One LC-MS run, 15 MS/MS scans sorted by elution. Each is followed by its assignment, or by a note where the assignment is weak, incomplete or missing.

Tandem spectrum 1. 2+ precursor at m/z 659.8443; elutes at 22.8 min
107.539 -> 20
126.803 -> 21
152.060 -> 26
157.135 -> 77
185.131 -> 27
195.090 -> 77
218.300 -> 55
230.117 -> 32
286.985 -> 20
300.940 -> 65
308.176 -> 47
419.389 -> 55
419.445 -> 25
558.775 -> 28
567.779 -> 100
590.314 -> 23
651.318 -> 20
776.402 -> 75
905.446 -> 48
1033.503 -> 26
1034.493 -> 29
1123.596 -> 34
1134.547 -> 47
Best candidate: AITQEGEAESKR
Estimated probability: 90%
Runners-up: none
Monoisotopic mass: 1317.6525 Da
Explained intensity: 49%
Protein's organism: Carnobacterium divergens
Order not fixed by the main ion series: A1-I2, G6-R12
Assignments:
157.135,a(2)
185.131,b(2)
230.117,int. TQ
558.775,y(10)-H2O++
567.779,y(10)++
651.318,prec-NH3++
776.402,y(7)
905.446,y(8)
1033.503,y(9)
1134.547,y(10)

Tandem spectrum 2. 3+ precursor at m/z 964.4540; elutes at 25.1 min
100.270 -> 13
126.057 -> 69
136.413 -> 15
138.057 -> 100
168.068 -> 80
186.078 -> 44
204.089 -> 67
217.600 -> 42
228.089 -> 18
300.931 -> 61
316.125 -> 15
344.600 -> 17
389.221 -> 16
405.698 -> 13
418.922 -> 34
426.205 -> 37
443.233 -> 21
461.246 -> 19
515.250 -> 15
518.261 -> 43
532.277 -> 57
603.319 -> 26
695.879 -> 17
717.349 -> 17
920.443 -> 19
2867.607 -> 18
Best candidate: none found

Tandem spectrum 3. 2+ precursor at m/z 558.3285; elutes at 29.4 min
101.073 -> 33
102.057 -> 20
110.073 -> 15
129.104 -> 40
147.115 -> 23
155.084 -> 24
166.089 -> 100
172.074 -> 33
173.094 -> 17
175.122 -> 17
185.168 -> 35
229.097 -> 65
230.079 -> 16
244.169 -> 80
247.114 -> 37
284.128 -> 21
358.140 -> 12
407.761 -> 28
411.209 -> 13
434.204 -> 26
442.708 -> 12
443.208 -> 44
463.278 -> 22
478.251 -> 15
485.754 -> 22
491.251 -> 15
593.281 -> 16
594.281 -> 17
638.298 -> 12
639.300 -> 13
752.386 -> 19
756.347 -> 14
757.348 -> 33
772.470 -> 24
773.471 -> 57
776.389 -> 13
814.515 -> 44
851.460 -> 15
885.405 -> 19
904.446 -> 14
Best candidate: ATEPIKEISK
Estimated probability: 25%
Runners-up: anything else, 75%
Assignments:
147.115,y(1)
155.084,b(2)-H2O
173.094,b(2)
284.128,b(3)-H2O
407.761,y(7)++
463.278,y(8)-H2O++
752.386,b(7)-NH3
814.515,y(7)

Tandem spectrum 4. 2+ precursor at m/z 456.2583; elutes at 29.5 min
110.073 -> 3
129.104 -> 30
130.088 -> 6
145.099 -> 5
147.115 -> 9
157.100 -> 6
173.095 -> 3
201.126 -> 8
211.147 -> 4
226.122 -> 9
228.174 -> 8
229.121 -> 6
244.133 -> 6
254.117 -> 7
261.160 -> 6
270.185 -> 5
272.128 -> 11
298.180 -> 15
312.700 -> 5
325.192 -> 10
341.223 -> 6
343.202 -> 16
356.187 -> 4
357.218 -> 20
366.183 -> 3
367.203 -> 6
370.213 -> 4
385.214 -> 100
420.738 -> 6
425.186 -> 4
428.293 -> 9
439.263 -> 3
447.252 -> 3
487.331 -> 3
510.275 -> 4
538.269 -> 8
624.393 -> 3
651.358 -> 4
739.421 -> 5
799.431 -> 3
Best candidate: unassigned

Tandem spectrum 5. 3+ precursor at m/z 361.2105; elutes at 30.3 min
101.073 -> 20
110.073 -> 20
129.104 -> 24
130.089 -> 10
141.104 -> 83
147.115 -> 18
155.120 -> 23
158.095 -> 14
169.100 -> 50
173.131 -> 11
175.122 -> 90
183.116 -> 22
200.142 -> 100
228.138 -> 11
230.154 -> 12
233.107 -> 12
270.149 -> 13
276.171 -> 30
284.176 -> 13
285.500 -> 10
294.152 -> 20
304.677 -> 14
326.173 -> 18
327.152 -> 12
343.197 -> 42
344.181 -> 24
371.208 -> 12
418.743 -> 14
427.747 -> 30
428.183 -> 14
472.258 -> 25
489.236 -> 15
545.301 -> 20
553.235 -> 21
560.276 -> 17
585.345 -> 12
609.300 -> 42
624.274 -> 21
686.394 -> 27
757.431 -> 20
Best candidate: NIPATITSHK
Estimated probability: 90%
Runners-up: none
Monoisotopic mass: 1080.5928 Da
Explained intensity: 36%
Order not fixed by the main ion series: N1-I2
Assignments:
110.073,imm. H
129.104,y(1)-H2O
130.089,y(1)-NH3
147.115,y(1)
200.142,a(2)
228.138,b(2)
270.149,int. PAT
284.176,y(2)
285.500,y(8)+++
371.208,y(3)
418.743,y(8)-H2O++
427.747,y(8)++
472.258,y(4)
585.345,y(5)
686.394,y(6)
757.431,y(7)

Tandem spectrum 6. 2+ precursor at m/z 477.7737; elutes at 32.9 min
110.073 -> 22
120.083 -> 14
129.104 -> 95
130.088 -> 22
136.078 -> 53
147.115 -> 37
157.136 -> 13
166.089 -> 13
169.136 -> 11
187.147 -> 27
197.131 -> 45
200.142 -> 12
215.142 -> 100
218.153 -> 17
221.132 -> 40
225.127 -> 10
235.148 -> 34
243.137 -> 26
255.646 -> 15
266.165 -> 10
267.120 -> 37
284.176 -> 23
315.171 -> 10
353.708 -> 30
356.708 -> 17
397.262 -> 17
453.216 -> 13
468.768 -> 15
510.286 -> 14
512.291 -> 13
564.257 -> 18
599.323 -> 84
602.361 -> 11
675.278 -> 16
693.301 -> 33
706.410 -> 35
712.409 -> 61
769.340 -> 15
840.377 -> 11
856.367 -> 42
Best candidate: EIISDLHK
Estimated probability: 98%
Runners-up: none
Monoisotopic mass: 953.5182 Da
Explained intensity: 50%
Protein's organism: Carnobacterium divergens
Order not fixed by the main ion series: E1-I2
Assignments:
110.073,imm. H
129.104,y(1)-H2O
130.088,y(1)-NH3
147.115,y(1)
215.142,a(2)
225.127,b(2)-H2O
243.137,b(2)
266.165,y(2)-H2O
284.176,y(2)
356.708,y(6)++
397.262,y(3)
453.216,int. SDLH
468.768,prec-H2O++
512.291,y(4)
599.323,y(5)
712.409,y(6)

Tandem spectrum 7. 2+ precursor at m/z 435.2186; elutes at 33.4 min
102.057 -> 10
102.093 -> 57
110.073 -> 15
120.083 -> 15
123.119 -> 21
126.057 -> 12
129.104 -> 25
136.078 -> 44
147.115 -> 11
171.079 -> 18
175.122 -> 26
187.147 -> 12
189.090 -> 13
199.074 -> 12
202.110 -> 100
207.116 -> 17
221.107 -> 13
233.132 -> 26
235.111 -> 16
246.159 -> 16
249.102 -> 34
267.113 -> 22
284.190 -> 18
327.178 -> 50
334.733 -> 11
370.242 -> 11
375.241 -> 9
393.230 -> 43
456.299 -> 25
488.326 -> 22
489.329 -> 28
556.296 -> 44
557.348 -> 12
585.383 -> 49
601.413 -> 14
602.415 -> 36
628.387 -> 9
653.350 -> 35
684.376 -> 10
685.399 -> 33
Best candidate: ESPYFAR
Estimated probability: 95%
Runners-up: none
Monoisotopic mass: 868.4079 Da
Explained intensity: 31%
Protein's organism: Carnobacterium divergens
Order not fixed by the main ion series: E1-S2
Assignments:
102.057,a(1)
120.083,imm. F
136.078,imm. Y
175.122,y(1)
189.090,a(2)
199.074,b(2)-H2O
246.159,y(2)
327.178,y(5)++
393.230,y(3)
556.296,y(4)
653.350,y(5)

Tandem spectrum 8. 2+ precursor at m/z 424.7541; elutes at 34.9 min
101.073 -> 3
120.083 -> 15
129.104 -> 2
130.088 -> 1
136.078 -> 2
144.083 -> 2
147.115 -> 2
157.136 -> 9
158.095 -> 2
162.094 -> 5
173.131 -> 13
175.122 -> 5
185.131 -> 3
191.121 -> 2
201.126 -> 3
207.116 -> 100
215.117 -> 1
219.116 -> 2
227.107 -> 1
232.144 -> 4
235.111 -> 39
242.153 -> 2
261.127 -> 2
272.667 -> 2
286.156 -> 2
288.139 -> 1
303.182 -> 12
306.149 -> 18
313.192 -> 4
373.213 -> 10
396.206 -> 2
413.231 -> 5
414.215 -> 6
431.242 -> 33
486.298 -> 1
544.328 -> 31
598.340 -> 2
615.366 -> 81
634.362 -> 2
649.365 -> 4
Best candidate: LTPYLNK
Estimated probability: 25%
Runners-up: anything else, 75%
Assignments:
130.088,y(1)-NH3
136.078,imm. Y
147.115,y(1)
634.362,y(5)

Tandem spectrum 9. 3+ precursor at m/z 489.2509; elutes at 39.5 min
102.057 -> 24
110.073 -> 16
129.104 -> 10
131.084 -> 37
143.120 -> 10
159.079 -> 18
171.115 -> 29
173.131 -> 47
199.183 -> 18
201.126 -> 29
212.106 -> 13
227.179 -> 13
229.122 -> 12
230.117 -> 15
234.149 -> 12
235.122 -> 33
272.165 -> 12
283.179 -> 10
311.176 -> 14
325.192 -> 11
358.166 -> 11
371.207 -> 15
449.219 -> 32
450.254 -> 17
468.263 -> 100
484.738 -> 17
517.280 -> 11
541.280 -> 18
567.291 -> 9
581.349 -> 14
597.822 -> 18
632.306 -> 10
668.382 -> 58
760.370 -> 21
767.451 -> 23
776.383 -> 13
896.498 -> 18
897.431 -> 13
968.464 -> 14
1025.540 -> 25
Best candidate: no reliable match

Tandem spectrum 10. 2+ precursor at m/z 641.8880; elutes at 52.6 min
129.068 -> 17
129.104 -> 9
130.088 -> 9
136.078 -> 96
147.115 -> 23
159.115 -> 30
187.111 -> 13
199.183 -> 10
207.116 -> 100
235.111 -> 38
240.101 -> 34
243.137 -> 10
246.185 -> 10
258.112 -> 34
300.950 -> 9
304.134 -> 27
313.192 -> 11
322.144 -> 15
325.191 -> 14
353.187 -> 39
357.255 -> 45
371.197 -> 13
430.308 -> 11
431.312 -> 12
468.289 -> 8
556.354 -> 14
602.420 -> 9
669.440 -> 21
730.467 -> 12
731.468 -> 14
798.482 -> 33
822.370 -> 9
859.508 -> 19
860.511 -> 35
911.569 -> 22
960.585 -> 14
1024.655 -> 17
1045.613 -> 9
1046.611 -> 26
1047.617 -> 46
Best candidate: no peptide assigned

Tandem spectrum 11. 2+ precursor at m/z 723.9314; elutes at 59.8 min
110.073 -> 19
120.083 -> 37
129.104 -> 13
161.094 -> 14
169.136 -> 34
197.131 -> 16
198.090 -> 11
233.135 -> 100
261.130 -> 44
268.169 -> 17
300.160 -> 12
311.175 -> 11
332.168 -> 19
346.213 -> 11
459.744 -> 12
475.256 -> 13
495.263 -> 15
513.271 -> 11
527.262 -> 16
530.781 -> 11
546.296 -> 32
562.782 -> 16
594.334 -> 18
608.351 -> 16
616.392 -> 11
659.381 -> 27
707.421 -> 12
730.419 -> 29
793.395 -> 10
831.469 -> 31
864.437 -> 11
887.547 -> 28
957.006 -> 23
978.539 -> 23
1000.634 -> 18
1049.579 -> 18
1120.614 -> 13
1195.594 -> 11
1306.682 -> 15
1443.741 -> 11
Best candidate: not identified

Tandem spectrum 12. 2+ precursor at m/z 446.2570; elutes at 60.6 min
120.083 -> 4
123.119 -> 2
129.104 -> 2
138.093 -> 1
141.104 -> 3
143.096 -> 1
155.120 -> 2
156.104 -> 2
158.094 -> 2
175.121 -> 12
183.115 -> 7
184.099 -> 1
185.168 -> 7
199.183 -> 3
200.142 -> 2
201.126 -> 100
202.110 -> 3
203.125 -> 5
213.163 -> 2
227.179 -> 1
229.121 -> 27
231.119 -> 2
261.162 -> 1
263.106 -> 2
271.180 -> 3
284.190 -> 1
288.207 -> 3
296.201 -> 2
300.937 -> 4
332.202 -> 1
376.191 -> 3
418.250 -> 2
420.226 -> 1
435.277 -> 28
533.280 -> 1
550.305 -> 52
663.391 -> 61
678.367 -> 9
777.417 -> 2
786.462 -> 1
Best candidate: DLIDFLR
Estimated probability: 95%
Runners-up: none
Monoisotopic mass: 890.4862 Da
Explained intensity: 82%
Order not fixed by the main ion series: D1-L2
Assignments:
120.083,imm. F
158.094,y(1)-NH3
175.121,y(1)
199.183,int. LI-CO
201.126,a(2)
227.179,int. LI
229.121,b(2)
261.162,int. FL
263.106,int. DF
271.180,y(2)-NH3
288.207,y(2)
332.202,y(5)++
376.191,int. IDF
418.250,y(3)-NH3
435.277,y(3)
533.280,y(4)-NH3
550.305,y(4)
663.391,y(5)

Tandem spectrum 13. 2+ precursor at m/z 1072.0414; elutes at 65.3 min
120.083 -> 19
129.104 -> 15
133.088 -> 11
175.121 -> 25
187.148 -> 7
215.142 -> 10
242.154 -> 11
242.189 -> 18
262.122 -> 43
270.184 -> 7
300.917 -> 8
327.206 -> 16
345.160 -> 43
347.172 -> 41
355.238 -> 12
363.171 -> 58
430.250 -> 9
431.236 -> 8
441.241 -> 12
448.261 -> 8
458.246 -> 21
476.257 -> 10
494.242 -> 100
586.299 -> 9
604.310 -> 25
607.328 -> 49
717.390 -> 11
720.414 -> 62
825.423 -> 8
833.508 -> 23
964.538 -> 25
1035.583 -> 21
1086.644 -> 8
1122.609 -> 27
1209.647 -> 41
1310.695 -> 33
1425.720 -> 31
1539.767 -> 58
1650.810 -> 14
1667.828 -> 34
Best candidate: FNTLQNDTSSAMILIFGDR
Estimated probability: 99%
Runners-up: none
Monoisotopic mass: 2142.0416 Da
Explained intensity: 80%
Protein's organism: Carnobacterium divergens
Order not fixed by the main ion series: F1-N2, M12-I13, G17-D18
Assignments:
120.083,imm. F
175.121,y(1)
187.148,int. TL-CO
215.142,int. TL
242.154,int. LQ
262.122,b(2)
345.160,b(3)-H2O
347.172,y(3)
363.171,b(3)
448.261,a(4)
458.246,b(4)-H2O
476.257,b(4)
494.242,y(4)
607.328,y(5)
720.414,y(6)
964.538,y(8)
1035.583,y(9)
1122.609,y(10)
1209.647,y(11)
1310.695,y(12)
1425.720,y(13)
1539.767,y(14)
1650.810,y(15)-NH3
1667.828,y(15)

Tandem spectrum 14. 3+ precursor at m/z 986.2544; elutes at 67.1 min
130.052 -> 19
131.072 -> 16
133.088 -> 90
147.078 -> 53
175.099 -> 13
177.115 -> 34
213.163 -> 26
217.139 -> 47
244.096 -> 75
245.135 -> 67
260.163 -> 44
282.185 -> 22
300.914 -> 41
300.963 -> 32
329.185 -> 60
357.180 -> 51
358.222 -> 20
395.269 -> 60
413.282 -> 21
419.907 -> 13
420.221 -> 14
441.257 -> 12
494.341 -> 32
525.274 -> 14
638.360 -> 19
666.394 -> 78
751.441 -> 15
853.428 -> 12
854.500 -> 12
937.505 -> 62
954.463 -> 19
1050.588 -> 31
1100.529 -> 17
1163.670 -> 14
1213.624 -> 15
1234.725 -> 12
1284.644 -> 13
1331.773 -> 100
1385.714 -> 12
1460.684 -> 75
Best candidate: unknown

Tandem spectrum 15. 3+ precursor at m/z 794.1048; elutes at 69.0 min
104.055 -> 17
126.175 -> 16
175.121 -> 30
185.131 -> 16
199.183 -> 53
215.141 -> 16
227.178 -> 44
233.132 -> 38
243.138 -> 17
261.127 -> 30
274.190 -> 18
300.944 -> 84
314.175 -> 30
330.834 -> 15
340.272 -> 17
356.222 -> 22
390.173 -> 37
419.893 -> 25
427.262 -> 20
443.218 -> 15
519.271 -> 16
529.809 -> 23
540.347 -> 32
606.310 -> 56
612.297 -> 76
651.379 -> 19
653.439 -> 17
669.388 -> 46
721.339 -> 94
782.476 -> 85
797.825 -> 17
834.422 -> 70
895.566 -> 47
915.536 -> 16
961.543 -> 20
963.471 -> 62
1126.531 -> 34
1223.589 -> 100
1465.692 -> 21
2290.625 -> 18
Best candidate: unassigned

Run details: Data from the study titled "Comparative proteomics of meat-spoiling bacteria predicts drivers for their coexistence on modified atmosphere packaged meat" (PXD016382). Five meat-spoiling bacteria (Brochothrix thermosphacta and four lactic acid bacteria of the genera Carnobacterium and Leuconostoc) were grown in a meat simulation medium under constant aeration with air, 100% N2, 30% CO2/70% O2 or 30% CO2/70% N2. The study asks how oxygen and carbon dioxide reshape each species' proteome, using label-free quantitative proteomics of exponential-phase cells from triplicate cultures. Experimental condition: material: bacterial cells; medium: meat simulation medium; time: exponential growth phase. The digesting enzyme was trypsin. Instrument: Q Exactive HF-X (fragmentation by HCD).